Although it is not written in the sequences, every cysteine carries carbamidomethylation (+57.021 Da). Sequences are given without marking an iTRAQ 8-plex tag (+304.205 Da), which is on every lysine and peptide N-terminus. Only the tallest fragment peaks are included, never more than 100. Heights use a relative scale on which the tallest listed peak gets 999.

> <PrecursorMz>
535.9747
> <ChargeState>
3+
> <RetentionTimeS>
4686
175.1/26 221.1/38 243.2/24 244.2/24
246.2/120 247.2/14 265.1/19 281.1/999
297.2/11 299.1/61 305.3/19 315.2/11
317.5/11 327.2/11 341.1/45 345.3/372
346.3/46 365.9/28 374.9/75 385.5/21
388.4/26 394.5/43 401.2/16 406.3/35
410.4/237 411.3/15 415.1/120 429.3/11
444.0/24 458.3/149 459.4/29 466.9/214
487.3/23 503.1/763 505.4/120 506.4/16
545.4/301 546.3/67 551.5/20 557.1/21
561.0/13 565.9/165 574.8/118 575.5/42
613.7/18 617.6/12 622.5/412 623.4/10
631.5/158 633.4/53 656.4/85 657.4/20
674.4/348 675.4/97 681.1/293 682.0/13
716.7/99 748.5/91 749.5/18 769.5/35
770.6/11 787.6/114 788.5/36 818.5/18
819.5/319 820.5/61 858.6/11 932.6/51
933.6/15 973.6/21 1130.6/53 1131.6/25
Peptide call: TVQDALESLVAR
Certainty: 0.99
PTMs: only the fixed ones
Calculated mass: 1604.9040 Da
Error: -1.1 ppm
Share of listed intensity explained: 63%
Bonds covered: 11 of 11
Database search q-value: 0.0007
Source protein: Ubiquitin carboxyl-terminal hydrolase 10 (Usp10, Q3KR59)
Position in protein: 638-649
Neutral mass: 1604.902 Da
Order not fixed by the main ion series: none
Annotated peaks: {"b9-H2O++": 622.5, "y3": 345.3, "y6": 674.4, "b5": 819.5, "y5": 545.4, "b10++": 681.1, "b5++": 410.4, "b6++": 466.9, "b8-H2O++": 565.9, "b9++": 631.5, "y4": 458.3, "y2": 246.2, "b2": 505.4, "b8++": 574.8, "y7": 787.6, "b11++": 716.7, "y6 isotope": 675.4, "b4": 748.5, "y6-H2O": 656.4, "y5 isotope": 546.3, "b5 isotope": 820.5, "b3": 633.4, "b8-H2O": 1130.6, "b6": 932.6, "y7++": 394.5, "y7 isotope": 788.5, "b1": 406.3, "y7-H2O": 769.5, "y4 isotope": 459.4, "y1": 175.1, "b8-H2O isotope": 1131.6, "y9": 973.6, "y7-H2O++": 385.5, "b4 isotope": 749.5, "b2 isotope": 506.4, "b6 isotope": 933.6, "y7-H2O isotope": 770.6, "y8": 858.6}

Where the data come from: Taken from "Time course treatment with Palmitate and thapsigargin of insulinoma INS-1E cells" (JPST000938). The sample is from Rattus rattus. Sample conditions: material: INS-1E insulinoma cells; strain: INS-1E. Digestion was done with trypsin. Instrument used: LTQ Orbitrap Velos. Fragmentation used: CID. MS2 resolution: low (0.5 m/z tolerance).